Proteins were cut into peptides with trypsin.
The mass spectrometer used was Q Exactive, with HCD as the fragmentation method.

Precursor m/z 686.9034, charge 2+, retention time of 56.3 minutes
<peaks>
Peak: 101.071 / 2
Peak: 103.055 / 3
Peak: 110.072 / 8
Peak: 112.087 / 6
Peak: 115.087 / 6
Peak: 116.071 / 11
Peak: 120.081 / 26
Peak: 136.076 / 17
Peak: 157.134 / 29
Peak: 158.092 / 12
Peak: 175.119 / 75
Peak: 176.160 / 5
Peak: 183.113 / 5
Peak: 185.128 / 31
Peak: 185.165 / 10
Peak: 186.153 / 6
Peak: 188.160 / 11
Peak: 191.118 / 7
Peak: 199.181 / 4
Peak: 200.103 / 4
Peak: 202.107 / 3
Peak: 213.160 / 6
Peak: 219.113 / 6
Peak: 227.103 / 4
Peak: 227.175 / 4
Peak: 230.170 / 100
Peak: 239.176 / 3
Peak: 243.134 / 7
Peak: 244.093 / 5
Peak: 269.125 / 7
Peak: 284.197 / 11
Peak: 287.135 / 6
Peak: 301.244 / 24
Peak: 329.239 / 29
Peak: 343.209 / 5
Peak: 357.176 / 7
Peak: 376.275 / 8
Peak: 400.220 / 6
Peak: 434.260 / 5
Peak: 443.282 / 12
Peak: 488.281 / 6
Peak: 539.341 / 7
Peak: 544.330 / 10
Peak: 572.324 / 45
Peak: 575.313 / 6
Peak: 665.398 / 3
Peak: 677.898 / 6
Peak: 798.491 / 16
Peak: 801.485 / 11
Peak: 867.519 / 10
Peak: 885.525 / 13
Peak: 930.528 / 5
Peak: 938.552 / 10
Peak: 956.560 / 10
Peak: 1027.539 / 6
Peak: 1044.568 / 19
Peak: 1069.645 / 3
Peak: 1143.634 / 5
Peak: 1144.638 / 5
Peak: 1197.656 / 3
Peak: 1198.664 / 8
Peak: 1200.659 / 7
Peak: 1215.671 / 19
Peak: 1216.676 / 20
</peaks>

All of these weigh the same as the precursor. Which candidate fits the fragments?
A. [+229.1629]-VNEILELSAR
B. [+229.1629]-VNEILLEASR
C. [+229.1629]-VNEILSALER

The answer is C, [+229.1629]-VNEILSALER.

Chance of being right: 0.99
Fragment matches: 112.087 is immonium R-NH3 | 157.134 is int AL-CO | 158.092 is y(1)-NH3 | 175.119 is y(1) | 185.128 is int AL | 199.181 is int IL-CO | 227.175 is int IL | 230.170 is whole tag | 243.134 is int EI | 244.093 is int NE | 287.135 is y(2)-NH3 | 301.244 is a(1) | 329.239 is b(1) | 357.176 is int NEI | 400.220 is y(3)-NH3 | 443.282 is b(2) | 488.281 is y(4) | 544.330 is a(3) | 572.324 is b(3) | 575.313 is y(5) | 677.898 is precursor-H2O++ | 798.491 is b(5) | 801.485 is y(7) | 867.519 is b(6)-H2O | 885.525 is b(6) | 930.528 is y(8) | 938.552 is b(7)-H2O | 956.560 is b(7) | 1027.539 is y(9)-NH3 | 1044.568 is y(9) | 1069.645 is b(8)